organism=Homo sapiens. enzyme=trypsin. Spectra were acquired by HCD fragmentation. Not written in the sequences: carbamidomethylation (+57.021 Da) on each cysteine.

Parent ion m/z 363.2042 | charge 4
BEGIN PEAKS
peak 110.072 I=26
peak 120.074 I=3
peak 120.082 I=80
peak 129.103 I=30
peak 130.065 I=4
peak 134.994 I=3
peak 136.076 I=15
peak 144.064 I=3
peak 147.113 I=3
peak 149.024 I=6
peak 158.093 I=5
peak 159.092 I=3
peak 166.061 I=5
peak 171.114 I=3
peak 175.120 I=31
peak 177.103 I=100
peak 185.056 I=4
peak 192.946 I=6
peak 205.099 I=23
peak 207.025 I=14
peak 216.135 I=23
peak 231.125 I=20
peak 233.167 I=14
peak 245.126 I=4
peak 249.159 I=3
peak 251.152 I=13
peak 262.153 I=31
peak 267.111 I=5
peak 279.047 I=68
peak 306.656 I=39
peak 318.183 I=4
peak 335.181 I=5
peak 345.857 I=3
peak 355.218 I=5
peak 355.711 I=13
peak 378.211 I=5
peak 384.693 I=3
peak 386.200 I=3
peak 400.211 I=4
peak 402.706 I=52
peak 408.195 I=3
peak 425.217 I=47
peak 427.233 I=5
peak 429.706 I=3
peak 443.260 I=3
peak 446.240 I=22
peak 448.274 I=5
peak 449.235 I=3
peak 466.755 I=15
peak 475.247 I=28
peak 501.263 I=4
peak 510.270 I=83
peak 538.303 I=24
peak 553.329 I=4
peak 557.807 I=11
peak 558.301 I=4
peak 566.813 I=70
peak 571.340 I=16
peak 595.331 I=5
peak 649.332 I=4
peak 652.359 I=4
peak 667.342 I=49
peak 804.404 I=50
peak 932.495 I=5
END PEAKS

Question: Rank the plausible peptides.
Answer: LGFISKHELYSR (firm)

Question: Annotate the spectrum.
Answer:
175.120,y1
262.153,y2
425.217,y3
538.303,y4
667.342,y5
804.404,y6
402.706,y6^2
932.495,y7
466.755,y7^2
510.270,y8^2
566.813,y9^2
378.211,y9^3
427.233,y10^3
446.240,y11^3
171.114,b2
318.183,b3
158.093,y1-NH3
245.126,y2-NH3
408.195,y3-NH3
649.332,y5-H2O
501.263,y8-H2O^2
557.807,y9-H2O^2
558.301,y9-NH3^2
177.103,internal GF-CO
205.099,internal GF
216.135,internal SK
267.111,internal HE
110.072,immonium H
120.082,immonium F
136.076,immonium Y

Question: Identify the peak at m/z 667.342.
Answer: m/z: 667.342 | Ion: y5 | Description: the last 5 residues (ELYSR), charge 1+

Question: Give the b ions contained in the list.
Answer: b2 and b3.